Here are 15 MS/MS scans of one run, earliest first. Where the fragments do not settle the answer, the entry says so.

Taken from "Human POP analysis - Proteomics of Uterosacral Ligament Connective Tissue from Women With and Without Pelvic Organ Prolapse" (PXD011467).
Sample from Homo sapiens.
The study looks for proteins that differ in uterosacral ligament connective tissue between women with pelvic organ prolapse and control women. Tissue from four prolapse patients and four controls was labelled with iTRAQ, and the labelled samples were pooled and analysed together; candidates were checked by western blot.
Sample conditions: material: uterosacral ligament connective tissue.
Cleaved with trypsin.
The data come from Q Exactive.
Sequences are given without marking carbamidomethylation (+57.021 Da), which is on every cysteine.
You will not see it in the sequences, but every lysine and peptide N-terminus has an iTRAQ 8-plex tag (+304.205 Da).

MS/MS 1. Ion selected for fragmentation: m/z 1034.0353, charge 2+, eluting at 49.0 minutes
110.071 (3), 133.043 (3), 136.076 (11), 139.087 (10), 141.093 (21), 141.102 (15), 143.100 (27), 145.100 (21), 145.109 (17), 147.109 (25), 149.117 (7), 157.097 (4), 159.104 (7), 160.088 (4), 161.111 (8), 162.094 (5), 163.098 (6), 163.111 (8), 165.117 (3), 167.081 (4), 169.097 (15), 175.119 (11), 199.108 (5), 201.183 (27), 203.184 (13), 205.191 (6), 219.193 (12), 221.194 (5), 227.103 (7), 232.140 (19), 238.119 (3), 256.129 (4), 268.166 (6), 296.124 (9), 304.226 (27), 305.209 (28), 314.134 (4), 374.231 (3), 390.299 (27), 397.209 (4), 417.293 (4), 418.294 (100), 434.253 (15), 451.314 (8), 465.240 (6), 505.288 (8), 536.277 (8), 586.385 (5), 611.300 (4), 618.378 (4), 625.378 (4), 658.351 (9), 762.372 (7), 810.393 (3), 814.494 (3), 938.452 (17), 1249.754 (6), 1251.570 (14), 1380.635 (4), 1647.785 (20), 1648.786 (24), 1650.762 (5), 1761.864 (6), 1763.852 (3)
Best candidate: LPAVEPTDQAQYLCR selected as M+2
How sure: high, 99%
Assigned peaks: [(175.119, "y1"), (611.300, "y4"), (810.393, "y6"), (938.452, "y7"), (1251.570, "y10"), (1380.635, "y11"), (1647.785, "y14"), (418.294, "b1"), (586.385, "b3"), (814.494, "b5"), (390.299, "a1"), (268.166, "PAV internal"), (296.124, "PTD-H2O internal"), (314.134, "PTD internal"), (397.209, "PAVE internal"), (133.043, "imm C(cam)"), (136.076, "imm Y"), (1648.786, "y14 isotope")]

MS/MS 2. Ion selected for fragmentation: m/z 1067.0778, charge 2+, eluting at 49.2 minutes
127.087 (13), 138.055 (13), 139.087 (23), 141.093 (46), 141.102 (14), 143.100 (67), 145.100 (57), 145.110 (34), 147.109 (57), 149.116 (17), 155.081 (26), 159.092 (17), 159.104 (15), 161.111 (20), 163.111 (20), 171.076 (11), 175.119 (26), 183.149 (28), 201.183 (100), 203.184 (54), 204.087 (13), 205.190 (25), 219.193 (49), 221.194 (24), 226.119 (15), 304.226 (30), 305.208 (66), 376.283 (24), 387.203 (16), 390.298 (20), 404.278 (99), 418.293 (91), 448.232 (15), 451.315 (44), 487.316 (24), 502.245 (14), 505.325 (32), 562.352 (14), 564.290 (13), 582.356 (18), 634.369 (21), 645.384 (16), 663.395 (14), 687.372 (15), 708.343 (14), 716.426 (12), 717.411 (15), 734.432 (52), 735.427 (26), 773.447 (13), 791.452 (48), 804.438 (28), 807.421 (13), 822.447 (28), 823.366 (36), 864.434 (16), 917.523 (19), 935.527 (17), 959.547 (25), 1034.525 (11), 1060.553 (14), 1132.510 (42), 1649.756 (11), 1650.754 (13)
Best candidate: VTGTQPITCTWMK selected as M+2
How sure: high, 99%
Assigned peaks: [(451.315, "y1"), (582.356, "y2"), (864.434, "y12++"), (404.278, "b1"), (505.325, "b2"), (562.352, "b3"), (663.395, "b4"), (791.452, "b5"), (487.316, "b2-H2O"), (645.384, "b4-H2O"), (773.447, "b5-H2O"), (376.283, "a1"), (159.092, "imm W"), (305.208, "tag ion")]

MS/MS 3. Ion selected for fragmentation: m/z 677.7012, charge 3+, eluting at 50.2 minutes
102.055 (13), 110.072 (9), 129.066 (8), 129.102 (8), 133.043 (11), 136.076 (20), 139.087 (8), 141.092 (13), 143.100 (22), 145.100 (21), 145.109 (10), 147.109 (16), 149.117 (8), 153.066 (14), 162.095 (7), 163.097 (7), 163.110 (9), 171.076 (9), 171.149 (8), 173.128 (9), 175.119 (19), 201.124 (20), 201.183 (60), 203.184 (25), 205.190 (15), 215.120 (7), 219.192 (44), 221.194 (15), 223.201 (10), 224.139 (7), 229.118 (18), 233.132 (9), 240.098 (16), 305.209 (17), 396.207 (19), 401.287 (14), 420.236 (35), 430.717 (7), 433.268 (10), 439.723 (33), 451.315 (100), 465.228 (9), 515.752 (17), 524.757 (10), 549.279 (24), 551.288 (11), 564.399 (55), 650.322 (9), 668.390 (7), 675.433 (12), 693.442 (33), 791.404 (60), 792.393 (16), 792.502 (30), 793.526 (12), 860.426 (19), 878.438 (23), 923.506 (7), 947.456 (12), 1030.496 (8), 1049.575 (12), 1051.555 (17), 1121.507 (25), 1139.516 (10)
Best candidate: DEELSCTVVELK selected as M+1
How sure: high, 99%
Assigned peaks: [(451.315, "y1"), (564.399, "y2"), (693.442, "y3"), (792.502, "y4"), (420.236, "b1"), (549.279, "b2"), (791.404, "b4"), (878.438, "b5"), (1139.516, "b7"), (675.433, "y3-H2O"), (860.426, "b5-H2O"), (1121.507, "b7-H2O"), (650.322, "a3"), (102.055, "imm E"), (133.043, "imm C(cam)"), (305.209, "tag ion")]

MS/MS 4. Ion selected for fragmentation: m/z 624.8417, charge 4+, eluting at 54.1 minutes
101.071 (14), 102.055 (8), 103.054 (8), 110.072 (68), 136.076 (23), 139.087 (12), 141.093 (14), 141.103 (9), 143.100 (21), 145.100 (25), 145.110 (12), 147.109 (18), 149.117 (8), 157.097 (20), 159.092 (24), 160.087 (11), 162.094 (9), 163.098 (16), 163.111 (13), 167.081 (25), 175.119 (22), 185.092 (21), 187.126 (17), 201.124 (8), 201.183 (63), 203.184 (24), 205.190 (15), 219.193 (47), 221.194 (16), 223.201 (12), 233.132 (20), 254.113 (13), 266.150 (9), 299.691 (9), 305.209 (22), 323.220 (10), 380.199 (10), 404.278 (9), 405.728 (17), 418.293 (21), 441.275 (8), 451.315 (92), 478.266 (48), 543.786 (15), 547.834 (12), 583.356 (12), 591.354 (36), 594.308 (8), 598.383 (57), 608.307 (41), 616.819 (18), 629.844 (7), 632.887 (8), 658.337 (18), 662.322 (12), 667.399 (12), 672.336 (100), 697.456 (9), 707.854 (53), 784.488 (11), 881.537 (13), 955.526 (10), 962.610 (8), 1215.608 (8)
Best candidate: HRLEDMEQALSPSVFK selected as M+1
How sure: high, 99%
Assigned peaks: [(451.315, "y1"), (697.456, "y3"), (784.488, "y4"), (881.537, "y5"), (441.275, "y5++"), (299.691, "b2++"), (955.526, "b5"), (478.266, "b5++"), (543.786, "b6++"), (1215.608, "b7"), (608.307, "b7++"), (672.336, "b8++"), (707.854, "b9++"), (101.071, "imm Q"), (102.055, "imm E"), (110.072, "imm H")]

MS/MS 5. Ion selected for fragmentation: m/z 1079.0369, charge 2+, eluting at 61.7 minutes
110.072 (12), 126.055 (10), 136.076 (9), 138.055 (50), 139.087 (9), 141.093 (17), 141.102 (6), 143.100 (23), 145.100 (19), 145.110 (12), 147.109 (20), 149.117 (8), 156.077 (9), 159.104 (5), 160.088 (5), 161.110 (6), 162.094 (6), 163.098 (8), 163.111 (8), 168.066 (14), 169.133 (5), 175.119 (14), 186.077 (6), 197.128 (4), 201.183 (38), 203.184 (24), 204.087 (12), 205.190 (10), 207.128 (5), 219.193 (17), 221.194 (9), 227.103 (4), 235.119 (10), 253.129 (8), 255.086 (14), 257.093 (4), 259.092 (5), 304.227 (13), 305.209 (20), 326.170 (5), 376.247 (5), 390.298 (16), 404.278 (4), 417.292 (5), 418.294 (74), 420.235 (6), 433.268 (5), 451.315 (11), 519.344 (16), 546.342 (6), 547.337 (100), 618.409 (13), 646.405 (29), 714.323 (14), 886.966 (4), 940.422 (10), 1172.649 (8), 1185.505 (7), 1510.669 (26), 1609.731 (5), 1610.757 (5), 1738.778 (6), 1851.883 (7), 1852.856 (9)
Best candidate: LEVPVEMNPEGYMTSR selected as M+1
How sure: fairly high, 90%
Assigned peaks: [(175.119, "y1"), (714.323, "y6"), (940.422, "y8"), (1185.505, "y10"), (1510.669, "y13"), (1609.731, "y14"), (1738.778, "y15"), (418.294, "b1"), (547.337, "b2"), (646.405, "b3"), (390.298, "a1"), (519.344, "a2"), (618.409, "a3"), (326.170, "EVP internal"), (136.076, "imm Y")]

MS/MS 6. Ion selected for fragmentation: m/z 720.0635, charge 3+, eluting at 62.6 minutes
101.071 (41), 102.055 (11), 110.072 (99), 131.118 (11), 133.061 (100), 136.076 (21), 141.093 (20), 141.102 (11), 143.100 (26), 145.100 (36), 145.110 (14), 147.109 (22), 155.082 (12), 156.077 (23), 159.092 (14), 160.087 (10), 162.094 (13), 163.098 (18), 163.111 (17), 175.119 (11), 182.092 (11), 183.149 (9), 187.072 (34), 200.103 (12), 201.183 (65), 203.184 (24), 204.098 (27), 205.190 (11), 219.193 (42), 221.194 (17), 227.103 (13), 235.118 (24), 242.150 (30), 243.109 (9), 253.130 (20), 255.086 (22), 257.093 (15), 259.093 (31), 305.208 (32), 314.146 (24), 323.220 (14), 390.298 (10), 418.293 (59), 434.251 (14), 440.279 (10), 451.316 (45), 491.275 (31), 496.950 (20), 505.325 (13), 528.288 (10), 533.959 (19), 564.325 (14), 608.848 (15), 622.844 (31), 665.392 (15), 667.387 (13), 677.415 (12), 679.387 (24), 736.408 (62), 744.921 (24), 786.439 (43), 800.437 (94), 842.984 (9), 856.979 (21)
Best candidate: ISHYRPWINQILQAN selected as M+1
How sure: low, 55%
Other possibilities: ISHYRPWINQILQ(+0.98)AN, low, 45%
Assigned peaks under the best match: [(133.061, "y1"), (204.098, "y2"), (418.293, "b1"), (505.325, "b2"), (622.844, "b7++"), (679.387, "b8++"), (736.408, "b9++"), (856.979, "b11++"), (187.072, "y2-NH3"), (314.146, "y3-H2O"), (390.298, "a1"), (101.071, "imm Q"), (110.072, "imm H"), (136.076, "imm Y"), (159.092, "imm W")]

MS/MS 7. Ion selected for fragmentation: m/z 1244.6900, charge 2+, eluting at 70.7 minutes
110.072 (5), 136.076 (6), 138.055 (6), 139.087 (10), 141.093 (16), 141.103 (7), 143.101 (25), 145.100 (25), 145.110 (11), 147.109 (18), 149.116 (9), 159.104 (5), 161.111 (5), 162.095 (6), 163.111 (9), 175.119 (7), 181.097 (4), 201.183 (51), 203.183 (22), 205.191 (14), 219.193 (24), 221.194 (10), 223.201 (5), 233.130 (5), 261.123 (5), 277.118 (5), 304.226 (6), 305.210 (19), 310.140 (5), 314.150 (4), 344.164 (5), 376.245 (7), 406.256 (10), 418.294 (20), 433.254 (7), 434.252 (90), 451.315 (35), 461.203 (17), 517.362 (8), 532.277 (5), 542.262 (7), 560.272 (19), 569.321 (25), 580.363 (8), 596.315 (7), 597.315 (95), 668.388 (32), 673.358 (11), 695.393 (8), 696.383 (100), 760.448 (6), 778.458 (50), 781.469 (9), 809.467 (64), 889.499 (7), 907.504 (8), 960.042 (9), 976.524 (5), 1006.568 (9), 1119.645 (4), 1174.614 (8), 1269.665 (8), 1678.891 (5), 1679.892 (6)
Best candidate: EYVLPSFEVIVEPTEK selected as M+1
How sure: high, 99%
Assigned peaks: [(451.315, "y1"), (580.363, "y2"), (778.458, "y4"), (907.504, "y5"), (1006.568, "y6"), (1119.645, "y7"), (1678.891, "y12"), (434.252, "b1"), (597.315, "b2"), (696.383, "b3"), (809.467, "b4"), (1269.665, "b8"), (760.448, "y4-H2O"), (889.499, "y5-H2O"), (406.256, "a1"), (569.321, "a2"), (668.388, "a3"), (781.469, "a4"), (277.118, "FE internal"), (461.203, "PSFE internal"), (560.272, "PSFEV internal"), (136.076, "imm Y"), (305.210, "tag ion"), (1679.892, "y12 isotope")]

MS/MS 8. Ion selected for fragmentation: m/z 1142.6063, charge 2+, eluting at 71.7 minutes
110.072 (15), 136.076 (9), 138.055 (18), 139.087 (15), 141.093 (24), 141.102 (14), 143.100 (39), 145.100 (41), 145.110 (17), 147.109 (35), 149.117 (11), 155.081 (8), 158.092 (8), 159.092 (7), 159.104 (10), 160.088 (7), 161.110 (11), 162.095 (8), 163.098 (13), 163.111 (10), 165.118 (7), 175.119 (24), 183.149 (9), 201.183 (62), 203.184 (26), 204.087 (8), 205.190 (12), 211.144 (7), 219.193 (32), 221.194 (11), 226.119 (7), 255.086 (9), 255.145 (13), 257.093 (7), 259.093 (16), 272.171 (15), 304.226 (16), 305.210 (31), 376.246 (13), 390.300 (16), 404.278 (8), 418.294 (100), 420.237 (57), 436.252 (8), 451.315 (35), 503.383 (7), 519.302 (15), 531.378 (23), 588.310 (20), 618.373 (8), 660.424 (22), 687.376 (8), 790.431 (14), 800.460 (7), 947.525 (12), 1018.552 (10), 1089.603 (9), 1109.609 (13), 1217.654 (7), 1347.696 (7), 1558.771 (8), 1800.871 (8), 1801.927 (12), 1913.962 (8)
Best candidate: LLEM(+15.99)EEQAAFLVGSATPR selected as M+2
How sure: high, 99%
Assigned peaks: [(175.119, "y1"), (272.171, "y2"), (588.310, "y6"), (687.376, "y7"), (800.460, "y8"), (947.525, "y9"), (1018.552, "y10"), (1089.603, "y11"), (1217.654, "y12"), (418.294, "b1"), (531.378, "b2"), (660.424, "b3"), (158.092, "y1-NH3"), (255.145, "y2-NH3"), (1558.771, "y15-CH4SO"), (390.300, "a1"), (503.383, "a2"), (305.210, "tag ion")]

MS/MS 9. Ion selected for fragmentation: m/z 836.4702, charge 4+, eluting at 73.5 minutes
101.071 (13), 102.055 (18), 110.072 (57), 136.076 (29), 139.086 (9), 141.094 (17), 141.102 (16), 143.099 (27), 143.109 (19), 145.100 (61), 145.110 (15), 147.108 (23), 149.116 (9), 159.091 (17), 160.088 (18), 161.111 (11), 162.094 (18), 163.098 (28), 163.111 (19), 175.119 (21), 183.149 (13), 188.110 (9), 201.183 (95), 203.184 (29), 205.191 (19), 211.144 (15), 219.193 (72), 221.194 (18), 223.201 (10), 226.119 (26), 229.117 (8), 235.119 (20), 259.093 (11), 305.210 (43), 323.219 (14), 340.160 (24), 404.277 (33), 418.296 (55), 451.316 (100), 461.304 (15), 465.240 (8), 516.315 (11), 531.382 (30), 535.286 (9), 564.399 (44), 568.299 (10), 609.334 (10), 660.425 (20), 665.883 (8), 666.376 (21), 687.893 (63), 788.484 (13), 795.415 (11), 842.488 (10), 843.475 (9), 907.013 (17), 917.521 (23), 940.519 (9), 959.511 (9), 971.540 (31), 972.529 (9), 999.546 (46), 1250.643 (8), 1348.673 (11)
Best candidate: LLEQEFADVIVKPHDPATVDEVLR selected as M+1
How sure: fairly high, 90%
Assigned peaks: [(175.119, "y1"), (516.315, "y4"), (999.546, "y9"), (1348.673, "y12"), (940.519, "y14++"), (418.296, "b1"), (531.382, "b2"), (660.425, "b3"), (788.484, "b4"), (917.521, "b5"), (1250.643, "b8"), (101.071, "imm Q"), (102.055, "imm E"), (110.072, "imm H"), (305.210, "tag ion")]

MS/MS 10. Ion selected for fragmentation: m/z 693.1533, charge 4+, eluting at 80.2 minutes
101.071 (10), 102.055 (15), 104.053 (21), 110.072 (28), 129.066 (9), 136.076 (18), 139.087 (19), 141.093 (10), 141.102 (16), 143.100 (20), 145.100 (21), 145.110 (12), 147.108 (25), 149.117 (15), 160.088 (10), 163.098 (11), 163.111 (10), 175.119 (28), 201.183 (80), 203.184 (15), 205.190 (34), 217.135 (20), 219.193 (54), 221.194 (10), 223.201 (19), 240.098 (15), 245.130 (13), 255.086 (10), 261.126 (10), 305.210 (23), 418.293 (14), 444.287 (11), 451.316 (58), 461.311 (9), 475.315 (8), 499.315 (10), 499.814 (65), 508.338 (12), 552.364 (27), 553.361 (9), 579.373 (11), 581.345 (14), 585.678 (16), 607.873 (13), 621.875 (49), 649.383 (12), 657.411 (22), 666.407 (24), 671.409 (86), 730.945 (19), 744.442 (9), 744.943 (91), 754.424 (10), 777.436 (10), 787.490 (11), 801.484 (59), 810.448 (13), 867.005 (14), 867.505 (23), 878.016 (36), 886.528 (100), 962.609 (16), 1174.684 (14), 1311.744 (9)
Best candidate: FNKPFVFLMIEQNTK selected as M+1
How sure: high, 99%
Assigned peaks: [(451.316, "y1"), (552.364, "y2"), (666.407, "y3"), (499.814, "b3++"), (621.875, "b5++"), (671.409, "b6++"), (744.943, "b7++"), (801.484, "b8++"), (867.005, "b9++"), (649.383, "y3-NH3"), (777.436, "y4-NH3"), (101.071, "imm Q"), (102.055, "imm E"), (104.053, "imm M"), (305.210, "tag ion"), (867.505, "b9++ isotope")]

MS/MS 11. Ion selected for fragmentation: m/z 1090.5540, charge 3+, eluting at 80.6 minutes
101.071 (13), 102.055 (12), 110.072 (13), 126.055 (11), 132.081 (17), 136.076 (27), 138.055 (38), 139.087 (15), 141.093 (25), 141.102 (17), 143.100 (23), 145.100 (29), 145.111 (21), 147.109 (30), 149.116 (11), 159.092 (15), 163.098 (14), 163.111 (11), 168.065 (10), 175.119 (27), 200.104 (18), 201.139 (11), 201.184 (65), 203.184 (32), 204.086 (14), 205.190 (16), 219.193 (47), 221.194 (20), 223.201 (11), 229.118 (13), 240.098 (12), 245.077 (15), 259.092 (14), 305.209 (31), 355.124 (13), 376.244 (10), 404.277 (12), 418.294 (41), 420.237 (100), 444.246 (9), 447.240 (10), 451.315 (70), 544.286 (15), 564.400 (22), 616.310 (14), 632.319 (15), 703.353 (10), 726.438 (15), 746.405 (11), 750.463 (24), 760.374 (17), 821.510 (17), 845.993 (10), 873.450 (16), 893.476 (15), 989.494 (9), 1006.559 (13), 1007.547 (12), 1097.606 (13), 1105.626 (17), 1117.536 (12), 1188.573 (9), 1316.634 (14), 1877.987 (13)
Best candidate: DPDAGIDEAQVEQDAQALFQ(+0.98)AGELK selected as M+2
How sure: medium, 80%
Assigned peaks: [(451.315, "y1"), (564.400, "y2"), (750.463, "y4"), (821.510, "y5"), (1097.606, "y7"), (420.237, "b1"), (632.319, "b3"), (703.353, "b4"), (760.374, "b5"), (873.450, "b6"), (1117.536, "b8"), (1188.573, "b9"), (1316.634, "b10"), (101.071, "imm Q"), (102.055, "imm E"), (305.209, "tag ion")]

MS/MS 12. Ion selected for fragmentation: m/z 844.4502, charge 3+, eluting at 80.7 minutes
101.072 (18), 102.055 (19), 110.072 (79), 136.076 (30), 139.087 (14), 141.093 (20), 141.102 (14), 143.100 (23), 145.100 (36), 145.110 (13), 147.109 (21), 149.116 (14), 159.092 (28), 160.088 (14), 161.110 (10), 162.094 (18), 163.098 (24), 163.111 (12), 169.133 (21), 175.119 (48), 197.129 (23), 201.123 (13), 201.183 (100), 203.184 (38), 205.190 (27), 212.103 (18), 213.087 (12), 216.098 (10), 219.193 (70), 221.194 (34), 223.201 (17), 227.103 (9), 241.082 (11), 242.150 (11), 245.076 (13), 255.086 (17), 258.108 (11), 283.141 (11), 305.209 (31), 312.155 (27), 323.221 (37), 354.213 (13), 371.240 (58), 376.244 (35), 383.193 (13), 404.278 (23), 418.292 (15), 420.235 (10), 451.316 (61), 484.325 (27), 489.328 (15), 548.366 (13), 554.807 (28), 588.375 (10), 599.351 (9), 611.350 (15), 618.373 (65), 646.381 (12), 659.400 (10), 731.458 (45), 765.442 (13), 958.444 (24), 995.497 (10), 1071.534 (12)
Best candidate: ALEILQEEDLIDEDDIPVR selected as M+2
How sure: high, 98%
Assigned peaks: [(175.119, "y1"), (371.240, "y3"), (484.325, "y4"), (599.351, "y5"), (958.444, "y8"), (1071.534, "y9"), (376.244, "b1"), (489.328, "b2"), (618.373, "b3"), (731.458, "b4"), (354.213, "y3-NH3"), (101.072, "imm Q"), (102.055, "imm E")]

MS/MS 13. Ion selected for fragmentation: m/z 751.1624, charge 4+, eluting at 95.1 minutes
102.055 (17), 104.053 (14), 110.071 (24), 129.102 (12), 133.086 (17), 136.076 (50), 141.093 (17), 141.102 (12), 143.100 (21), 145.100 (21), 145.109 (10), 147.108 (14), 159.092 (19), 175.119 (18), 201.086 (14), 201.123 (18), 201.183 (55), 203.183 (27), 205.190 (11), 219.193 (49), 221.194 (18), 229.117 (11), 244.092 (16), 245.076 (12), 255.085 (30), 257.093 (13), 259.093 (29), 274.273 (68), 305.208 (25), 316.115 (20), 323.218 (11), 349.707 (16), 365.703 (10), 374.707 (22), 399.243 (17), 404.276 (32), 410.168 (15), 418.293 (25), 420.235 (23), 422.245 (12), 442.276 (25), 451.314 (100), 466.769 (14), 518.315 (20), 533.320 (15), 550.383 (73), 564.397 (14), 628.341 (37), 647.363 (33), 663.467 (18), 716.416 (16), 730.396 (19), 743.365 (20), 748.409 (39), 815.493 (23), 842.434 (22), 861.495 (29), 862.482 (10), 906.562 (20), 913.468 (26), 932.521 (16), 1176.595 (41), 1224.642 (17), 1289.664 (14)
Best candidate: DLNTLAEDLLSSGTFNVDQIVK selected as M+1
How sure: fairly high, 90%
Other possibilities: DLNTLAEDLLSSGTFN(+0.98)VDQIVK, very low, 5%
Assigned peaks under the best match: [(451.314, "y1"), (550.383, "y2"), (663.467, "y3"), (420.235, "b1"), (533.320, "b2"), (647.363, "b3"), (748.409, "b4"), (861.495, "b5"), (932.521, "b6"), (1176.595, "b8"), (1289.664, "b9"), (730.396, "b4-H2O"), (102.055, "imm E"), (305.208, "tag ion")]

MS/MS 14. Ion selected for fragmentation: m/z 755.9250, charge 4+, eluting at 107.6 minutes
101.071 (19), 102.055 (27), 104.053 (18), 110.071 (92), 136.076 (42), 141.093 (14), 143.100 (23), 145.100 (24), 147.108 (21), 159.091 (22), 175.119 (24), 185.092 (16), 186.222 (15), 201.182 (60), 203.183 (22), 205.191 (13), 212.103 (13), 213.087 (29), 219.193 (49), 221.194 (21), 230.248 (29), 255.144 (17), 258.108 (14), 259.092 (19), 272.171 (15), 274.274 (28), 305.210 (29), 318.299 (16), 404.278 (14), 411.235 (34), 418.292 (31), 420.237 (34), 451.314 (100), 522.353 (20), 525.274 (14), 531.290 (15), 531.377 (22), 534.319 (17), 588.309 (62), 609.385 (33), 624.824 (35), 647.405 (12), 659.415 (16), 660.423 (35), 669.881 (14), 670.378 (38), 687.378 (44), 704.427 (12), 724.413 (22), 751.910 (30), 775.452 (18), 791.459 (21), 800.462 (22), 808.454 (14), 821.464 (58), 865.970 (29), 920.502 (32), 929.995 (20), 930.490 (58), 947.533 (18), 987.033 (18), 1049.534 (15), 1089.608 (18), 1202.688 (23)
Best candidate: DILATN(+0.98)GVIHYIDELLIPDSAK selected as M+1
How sure: fairly high, 90%
Assigned peaks: [(451.314, "y1"), (522.353, "y2"), (609.385, "y3"), (724.413, "y4"), (821.464, "y5"), (411.235, "y5++"), (420.237, "b1"), (1089.608, "b8"), (1202.688, "b9"), (670.378, "b10++"), (751.910, "b11++"), (808.454, "b12++"), (865.970, "b13++"), (930.490, "b14++"), (987.033, "b15++"), (102.055, "imm E"), (110.071, "imm H"), (136.076, "imm Y"), (305.210, "tag ion")]

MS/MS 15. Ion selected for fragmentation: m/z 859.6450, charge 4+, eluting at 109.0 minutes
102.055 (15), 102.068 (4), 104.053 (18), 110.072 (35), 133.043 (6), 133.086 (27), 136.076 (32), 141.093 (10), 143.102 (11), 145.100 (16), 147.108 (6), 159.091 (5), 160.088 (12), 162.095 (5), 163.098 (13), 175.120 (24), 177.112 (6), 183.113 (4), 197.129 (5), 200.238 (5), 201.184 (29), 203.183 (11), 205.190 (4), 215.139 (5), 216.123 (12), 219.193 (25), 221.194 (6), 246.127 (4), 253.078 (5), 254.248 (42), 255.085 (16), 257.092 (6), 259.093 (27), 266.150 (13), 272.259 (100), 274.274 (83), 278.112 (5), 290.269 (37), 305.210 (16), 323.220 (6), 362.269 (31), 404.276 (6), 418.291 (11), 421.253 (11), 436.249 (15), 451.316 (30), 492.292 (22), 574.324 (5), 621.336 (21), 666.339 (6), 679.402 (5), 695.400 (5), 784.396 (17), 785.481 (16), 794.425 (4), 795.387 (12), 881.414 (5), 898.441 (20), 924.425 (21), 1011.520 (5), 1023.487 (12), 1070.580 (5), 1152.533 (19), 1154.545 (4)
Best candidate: MTEEEVEMLVAGHEDSNGCINYEAFVR selected as M+2
How sure: medium, 70%
Other possibilities: MTEEEVEMLVAGHEDSN(+0.98)GCINYEAFVR selected as M+1, very low, 25%
Assigned peaks under the best match: [(175.120, "y1"), (421.253, "y3"), (492.292, "y4"), (621.336, "y5"), (784.396, "y6"), (898.441, "y7"), (1011.520, "y8"), (436.249, "b1"), (666.339, "b3"), (795.387, "b4"), (924.425, "b5"), (1023.487, "b6"), (1152.533, "b7"), (881.414, "y7-NH3"), (102.055, "imm E"), (104.053, "imm M"), (110.072, "imm H"), (133.043, "imm C(cam)"), (136.076, "imm Y"), (305.210, "tag ion")]